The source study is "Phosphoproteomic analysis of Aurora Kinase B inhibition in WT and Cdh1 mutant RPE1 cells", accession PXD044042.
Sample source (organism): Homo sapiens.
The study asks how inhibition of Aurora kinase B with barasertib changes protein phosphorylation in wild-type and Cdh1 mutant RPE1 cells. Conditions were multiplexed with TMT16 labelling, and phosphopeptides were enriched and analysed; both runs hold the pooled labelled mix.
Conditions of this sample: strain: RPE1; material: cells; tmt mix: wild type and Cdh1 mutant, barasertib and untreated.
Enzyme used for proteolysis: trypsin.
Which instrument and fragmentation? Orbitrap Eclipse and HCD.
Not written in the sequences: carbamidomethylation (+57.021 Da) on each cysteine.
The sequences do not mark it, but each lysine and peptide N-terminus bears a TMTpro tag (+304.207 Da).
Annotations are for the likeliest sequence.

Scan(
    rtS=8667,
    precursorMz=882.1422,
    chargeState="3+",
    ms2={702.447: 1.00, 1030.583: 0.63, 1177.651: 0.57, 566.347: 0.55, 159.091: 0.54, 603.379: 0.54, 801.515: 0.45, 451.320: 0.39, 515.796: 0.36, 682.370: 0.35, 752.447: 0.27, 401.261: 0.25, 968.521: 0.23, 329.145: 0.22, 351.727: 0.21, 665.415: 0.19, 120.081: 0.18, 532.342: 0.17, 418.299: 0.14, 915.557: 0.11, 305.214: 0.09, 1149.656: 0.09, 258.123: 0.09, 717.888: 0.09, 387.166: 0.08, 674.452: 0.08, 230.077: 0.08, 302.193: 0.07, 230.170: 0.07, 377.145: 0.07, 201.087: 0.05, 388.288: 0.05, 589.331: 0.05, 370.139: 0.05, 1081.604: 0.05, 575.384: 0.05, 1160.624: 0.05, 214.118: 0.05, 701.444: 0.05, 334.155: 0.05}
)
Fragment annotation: 451.32 (y1), 566.35 (y2), 665.42 (y3), 752.45 (y4), 968.52 (y6), 1081.60 (y7), 418.30 (b1), 532.34 (b2), 603.38 (b3), 702.45 (b4), 801.52 (b5), 915.56 (b6), 1030.58 (b7), 1177.65 (b8), 1160.62 (b8-NH3), 575.38 (a3), 674.45 (a4), 1149.66 (a8), 201.09 (internal AE), 214.12 (internal VN), 230.08 (internal ND), 258.12 (internal WA), 329.15 (internal VND), 334.16 (internal FW), 377.15 (internal NDF), 387.17 (internal WAE), 120.08 (imm(F)), 159.09 (imm(W)), 305.21 (tag ion)
Best hit: LNAVVNDFWAEISESVDK
Reliability: confident
Modifications: only the fixed ones; Molecular formula: C107[13C]14H188N24[15N]4O37; Theoretical neutral mass: 2643.4041 Da; Error: +0.2 ppm; Share of listed intensity explained: 82%; Backbone bonds with an ion: 14 of 17; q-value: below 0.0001; From protein: 26S proteasome non-ATPase regulatory subunit 1 (PSMD1, Q99460); Location: 27-44; Observed mass: 2643.405 Da; Order not fixed by the main ion series: W9-E11, S13-E14